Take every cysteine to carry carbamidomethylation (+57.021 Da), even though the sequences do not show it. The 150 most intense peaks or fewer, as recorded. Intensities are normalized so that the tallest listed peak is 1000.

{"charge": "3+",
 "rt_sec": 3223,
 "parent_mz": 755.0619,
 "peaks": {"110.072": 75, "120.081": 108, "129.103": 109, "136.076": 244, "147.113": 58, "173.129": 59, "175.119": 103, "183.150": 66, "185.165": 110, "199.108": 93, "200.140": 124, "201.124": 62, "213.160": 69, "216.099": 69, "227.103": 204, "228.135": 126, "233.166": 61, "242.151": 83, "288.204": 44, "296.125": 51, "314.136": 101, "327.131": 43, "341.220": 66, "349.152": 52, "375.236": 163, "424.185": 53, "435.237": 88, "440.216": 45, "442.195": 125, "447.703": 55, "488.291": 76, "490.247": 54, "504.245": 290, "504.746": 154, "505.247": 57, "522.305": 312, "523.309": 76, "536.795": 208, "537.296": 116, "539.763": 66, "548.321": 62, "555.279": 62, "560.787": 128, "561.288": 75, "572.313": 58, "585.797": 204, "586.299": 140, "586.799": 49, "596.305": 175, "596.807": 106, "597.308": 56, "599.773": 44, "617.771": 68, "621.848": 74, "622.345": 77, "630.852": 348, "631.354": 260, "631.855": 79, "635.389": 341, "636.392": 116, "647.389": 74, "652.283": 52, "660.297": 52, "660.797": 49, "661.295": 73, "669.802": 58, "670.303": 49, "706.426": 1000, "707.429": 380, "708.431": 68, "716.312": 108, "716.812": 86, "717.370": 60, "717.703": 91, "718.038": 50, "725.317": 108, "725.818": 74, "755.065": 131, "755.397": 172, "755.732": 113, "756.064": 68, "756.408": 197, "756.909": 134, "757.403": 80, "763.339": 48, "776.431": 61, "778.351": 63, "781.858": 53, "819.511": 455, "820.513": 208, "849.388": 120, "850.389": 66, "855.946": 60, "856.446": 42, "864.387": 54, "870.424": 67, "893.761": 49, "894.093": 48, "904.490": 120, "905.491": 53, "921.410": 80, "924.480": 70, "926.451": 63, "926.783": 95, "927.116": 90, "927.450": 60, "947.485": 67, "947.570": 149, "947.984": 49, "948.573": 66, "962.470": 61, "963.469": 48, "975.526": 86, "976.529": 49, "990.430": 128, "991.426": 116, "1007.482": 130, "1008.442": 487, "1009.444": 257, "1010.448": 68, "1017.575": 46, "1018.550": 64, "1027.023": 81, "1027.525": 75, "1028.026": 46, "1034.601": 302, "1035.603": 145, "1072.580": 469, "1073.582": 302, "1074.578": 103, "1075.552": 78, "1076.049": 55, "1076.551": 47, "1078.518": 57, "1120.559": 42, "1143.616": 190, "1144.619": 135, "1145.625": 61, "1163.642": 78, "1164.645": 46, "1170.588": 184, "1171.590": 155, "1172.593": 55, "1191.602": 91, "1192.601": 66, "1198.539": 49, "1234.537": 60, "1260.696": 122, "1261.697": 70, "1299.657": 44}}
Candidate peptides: {"LPDNITTDHIAPAGAEVLPYR": 0.99}
PTMs: none; Share of listed intensity explained: 32%; Cleavages seen: 15 of 20; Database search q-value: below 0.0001
Peak identities: 110.072 imm(H), 136.076 imm(Y), 175.119 y1, 183.150 a2, 327.131 PDN internal, 435.237 y3, 440.216 b4, 504.245 b9 2+, 504.746 b9 2+ 13C, 505.247 b9 2+ 13C2, 536.795 y10 2+, 537.296 y10 2+ 13C, 548.321 y4, 560.787 b10 2+, 561.288 b10 2+ 13C, 572.313 y11 2+, 596.305 b11 2+, 596.807 b11 2+ 13C, 597.308 b11 2+ 13C2, 647.389 y5, 717.370 y20 3+, 717.703 y20 3+ 13C, 718.038 y20 3+ 13C2, 755.065 prec 3+, 755.397 prec 3+ 13C, 755.732 prec 3+ 13C2, 756.064 prec 3+ 13C3, 776.431 y6, 855.946 y16 2+, 856.446 y16 2+ 13C, 870.424 b8, 904.490 y8, 905.491 y8 13C, 975.526 y9, 976.529 y9 13C, 1007.482 b9, 1027.023 y19 2+, 1027.525 y19 2+ 13C, 1028.026 y19 2+ 13C2, 1072.580 y10, 1073.582 y10 13C, 1074.578 y10 13C2, 1075.552 y20 2+, 1076.049 y20 2+ 13C, 1076.551 y20 2+ 13C2, 1120.559 b10, 1143.616 y11, 1144.619 y11 13C, 1145.625 y11 13C2, 1191.602 b11, 1192.601 b11 13C

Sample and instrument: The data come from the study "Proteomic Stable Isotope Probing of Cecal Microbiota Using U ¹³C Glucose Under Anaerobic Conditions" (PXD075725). Experimental condition: organism: mouse cecal microbiota; treatment: 100% U-13C glucose labelling; medium: deoxygenated M9 medium with 0.3 g/L sodium thioglycolate; setting: anaerobic incubation. Peptides were produced with trypsin as the protease. Recorded with HCD fragmentation (instrument: Orbitrap Fusion Lumos).